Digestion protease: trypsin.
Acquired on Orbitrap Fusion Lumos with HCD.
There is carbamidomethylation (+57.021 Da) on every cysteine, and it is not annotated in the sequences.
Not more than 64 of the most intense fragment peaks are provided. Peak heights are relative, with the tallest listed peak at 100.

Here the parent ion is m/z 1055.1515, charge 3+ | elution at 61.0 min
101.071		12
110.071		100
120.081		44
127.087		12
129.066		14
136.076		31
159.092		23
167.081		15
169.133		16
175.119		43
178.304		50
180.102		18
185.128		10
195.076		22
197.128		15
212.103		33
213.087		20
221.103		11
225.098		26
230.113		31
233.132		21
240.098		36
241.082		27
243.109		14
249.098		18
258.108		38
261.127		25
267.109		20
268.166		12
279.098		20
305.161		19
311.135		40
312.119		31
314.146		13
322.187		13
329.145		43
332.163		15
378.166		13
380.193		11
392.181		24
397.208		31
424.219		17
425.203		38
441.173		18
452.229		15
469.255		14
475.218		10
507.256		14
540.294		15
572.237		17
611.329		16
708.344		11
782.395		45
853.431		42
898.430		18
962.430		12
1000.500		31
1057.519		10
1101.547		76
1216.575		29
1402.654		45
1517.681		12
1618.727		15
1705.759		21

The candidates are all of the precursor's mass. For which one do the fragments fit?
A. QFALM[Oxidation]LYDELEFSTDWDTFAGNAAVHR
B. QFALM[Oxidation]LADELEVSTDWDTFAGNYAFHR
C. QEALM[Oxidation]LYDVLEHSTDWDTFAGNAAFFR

Answer C: QEALM[Oxidation]LYDVLEHSTDWDTFAGNAAFFR.

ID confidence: 0.99
Assignments: y1 (175.119), y2 (322.187), y3 (469.255), y4 (540.294), y5 (611.329), y7 (782.395), y8 (853.431), y9 (1000.500), y10 (1101.547), y11 (1216.575), y12 (1402.654), y13 (1517.681), y14 (1618.727), y15 (1705.759), b2 (258.108), b3 (329.145), y2-NH3 (305.161), y3-NH3 (452.229), y6-NH3 (708.344), b2-H2O (240.098), b2-NH3 (241.082), b3-H2O (311.135), b3-NH3 (312.119), b4-H2O (424.219), b4-NH3 (425.203), b5-NH3 (572.237), b8-H2O (962.430), a1 (101.071), a2 (230.113), int. AG (129.066), int. AL (185.128), int. HS (225.098), int. LM[Oxidation]-CO (233.132), int. AGN (243.109), int. EH-H2O (249.098), int. LM[Oxidation] (261.127), int. EH (267.109), int. YD (279.098), int. AGNA (314.146), int. ALM[Oxidation] (332.163), int. YDV (378.166), int. LEH (380.193), int. LYD (392.181), int. HSTD (441.173), immonium H (110.071), immonium F (120.081), immonium Y (136.076), immonium W (159.092)